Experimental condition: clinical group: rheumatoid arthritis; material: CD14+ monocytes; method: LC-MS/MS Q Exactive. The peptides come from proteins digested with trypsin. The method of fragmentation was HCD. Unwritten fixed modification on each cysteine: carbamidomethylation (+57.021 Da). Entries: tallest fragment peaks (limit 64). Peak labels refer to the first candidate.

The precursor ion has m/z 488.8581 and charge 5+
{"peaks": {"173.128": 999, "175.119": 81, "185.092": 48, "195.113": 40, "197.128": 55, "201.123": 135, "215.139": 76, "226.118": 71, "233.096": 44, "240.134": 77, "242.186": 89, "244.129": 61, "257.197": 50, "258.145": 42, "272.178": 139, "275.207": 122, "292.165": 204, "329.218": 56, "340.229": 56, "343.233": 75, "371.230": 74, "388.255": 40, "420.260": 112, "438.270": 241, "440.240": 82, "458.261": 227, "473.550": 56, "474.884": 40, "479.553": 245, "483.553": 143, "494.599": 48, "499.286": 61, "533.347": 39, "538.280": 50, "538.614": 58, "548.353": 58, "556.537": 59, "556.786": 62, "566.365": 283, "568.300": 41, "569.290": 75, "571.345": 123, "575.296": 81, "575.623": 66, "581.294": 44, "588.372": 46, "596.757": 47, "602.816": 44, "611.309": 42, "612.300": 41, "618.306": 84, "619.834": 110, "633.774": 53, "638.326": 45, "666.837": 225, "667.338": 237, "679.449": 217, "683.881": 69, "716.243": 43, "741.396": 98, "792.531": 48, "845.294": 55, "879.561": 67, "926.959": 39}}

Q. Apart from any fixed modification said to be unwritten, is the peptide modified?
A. No.

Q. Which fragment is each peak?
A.
m/z 275.21: y2
m/z 438.27: y3
m/z 566.37: y4
m/z 679.45: y5
m/z 340.23: y5++
m/z 792.53: y6
m/z 879.56: y7
m/z 619.83: y10++
m/z 683.88: y11++
m/z 741.40: y12++
m/z 494.60: y12+++
m/z 538.28: y13+++
m/z 581.29: y14+++
m/z 201.12: b2
m/z 329.22: b3
m/z 458.26: b4
m/z 571.35: b5
m/z 257.20: y2-H2O
m/z 420.26: y3-H2O
m/z 548.35: y4-H2O
m/z 388.26: y6-NH3++
m/z 926.96: y15-NH3++
m/z 173.13: a2
m/z 240.13: int KE-H2O
m/z 242.19: int LK
m/z 244.13: int DK
m/z 258.15: int KE
m/z 292.17: int KY
m/z 371.23: int LKE
m/z 499.29: int KELQ
m/z 533.35: int IKYK
m/z 538.61: y13+++ isotope

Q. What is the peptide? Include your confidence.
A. SLKELQEMDKDDESLIKYKK [99%]

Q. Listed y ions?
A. y2, y3, y4, y5, y6, y7, y10, y11, y12, y13 and y14.

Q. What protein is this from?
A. Rho GDP-dissociation inhibitor 2 (ARHGDIB, P52566), residues 31 to 50.

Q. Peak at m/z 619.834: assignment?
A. The signal at m/z 619.834 is annotated y10++: the last 10 residues (DDESLIKYKK), charge 2+.